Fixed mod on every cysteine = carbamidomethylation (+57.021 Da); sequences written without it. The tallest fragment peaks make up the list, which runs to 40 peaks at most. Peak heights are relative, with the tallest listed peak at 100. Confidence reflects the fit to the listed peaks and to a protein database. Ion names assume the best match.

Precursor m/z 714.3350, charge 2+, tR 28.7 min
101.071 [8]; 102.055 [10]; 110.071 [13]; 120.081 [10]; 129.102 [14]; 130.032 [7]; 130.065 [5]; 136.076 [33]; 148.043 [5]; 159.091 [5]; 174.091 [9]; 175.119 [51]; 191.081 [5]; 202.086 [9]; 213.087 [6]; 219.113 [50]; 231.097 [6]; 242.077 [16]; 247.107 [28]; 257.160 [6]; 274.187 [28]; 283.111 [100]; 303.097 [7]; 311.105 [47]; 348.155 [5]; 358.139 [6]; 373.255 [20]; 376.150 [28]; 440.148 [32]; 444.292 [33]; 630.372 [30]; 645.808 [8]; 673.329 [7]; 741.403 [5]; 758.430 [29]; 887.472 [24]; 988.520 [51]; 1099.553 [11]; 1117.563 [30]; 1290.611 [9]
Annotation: 175.119 = y1; 274.187 = y2; 373.255 = y3; 444.292 = y4; 630.372 = y5; 758.430 = y6; 887.472 = y7; 988.520 = y8; 1117.563 = y9; 311.105 = b2; 440.148 = b3; 257.160 = y2-NH3; 741.403 = y6-NH3; 1099.553 = y9-H2O; 247.107 = b2-CH4SO; 376.150 = b3-CH4SO; 283.111 = a2; 213.087 = int ET-H2O; 231.097 = int ET; 101.071 = imm(Q); 102.055 = imm(E); 136.076 = imm(Y); 159.091 = imm(W)
Plausible peptides:
- M[Oxidation]YETEQWAVVR (confident)
Modifications: oxidation on M1
Molecular formula: C63H94N16O20S
Calculated monoisotopic mass: 1426.6551 Da
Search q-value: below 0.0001
From protein: Exported protein (VSAL_I2192, B6EIK7)
Taxon: Aliivibrio salmonicida
Precursor neutral mass: 1426.655 Da

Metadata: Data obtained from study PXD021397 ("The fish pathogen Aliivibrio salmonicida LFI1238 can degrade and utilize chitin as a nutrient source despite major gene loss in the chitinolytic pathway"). Material from Aliivibrio salmonicida LFI1238 was analysed. Recorded for this sample: strain: LFI1238; medium: minimal medium with 1% beta-chitin as sole carbon source; time: mid-exponential phase. Proteolytic enzyme: trypsin. Instrument: Q Exactive, HCD.